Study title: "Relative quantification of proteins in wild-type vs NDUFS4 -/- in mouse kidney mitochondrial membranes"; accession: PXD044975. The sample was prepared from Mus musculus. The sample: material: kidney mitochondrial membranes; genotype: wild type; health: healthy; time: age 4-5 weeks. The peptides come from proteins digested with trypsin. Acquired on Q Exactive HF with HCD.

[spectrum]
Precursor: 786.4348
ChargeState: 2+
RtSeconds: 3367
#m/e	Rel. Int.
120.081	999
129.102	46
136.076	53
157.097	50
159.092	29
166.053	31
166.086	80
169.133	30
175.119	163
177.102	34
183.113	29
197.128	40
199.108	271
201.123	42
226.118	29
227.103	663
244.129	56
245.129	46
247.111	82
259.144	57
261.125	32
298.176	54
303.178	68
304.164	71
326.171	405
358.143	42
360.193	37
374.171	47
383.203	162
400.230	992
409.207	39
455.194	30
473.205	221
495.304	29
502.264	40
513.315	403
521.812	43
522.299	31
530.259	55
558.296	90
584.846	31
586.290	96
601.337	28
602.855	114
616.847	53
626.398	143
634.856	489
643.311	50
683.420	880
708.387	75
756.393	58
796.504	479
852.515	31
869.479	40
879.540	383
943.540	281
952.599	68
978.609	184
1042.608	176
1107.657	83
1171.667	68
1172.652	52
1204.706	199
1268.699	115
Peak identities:
120.081: immonium F
400.230: y4
683.420: y7
227.103: internal PE
634.856: y12++
796.504: y8
326.171: internal PEV
513.315: y5
879.540: y9-CH4SO
943.540: y9
199.108: internal PE-CO
473.205: internal PEVM[+15.9949]
1204.706: y12-CH4SO
978.609: y10-CH4SO
1042.608: y10
175.119: y1
383.203: b4-H2O
626.398: y6
1268.699: y12
602.855: y12-CH4SO++
586.290: internal PEVM[+15.9949]L
1107.657: y11-CH4SO
247.111: internal VM[+15.9949]
708.387: y13++
304.164: b3
303.178: y3
530.259: b5
1172.652: b11
157.097: b2
643.311: internal PEVM[+15.9949]LG
374.171: internal FPE
245.129: internal FP
129.102: a2
521.812: y10++
502.264: a5
360.193: internal VM[+15.9949]L
261.125: internal M[+15.9949]L
226.118: internal PGA
First choice: VGFPEVM[+15.9949]LGILPGAR
Estimated confidence: very high, 99%
PTMs: oxidation on M7
Monoisotopic mass: 1570.8541 Da
Precursor mass error: +0.6 ppm
Intensity explained: 88%
Bond coverage: 11 of 14
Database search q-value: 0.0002
From protein: Peroxisomal bifunctional enzyme (Ehhadh, Q9DBM2)
Measured neutral mass: 1570.855 Da
Order not shown by the fragments: V1-G2, P4-E5, G13-A14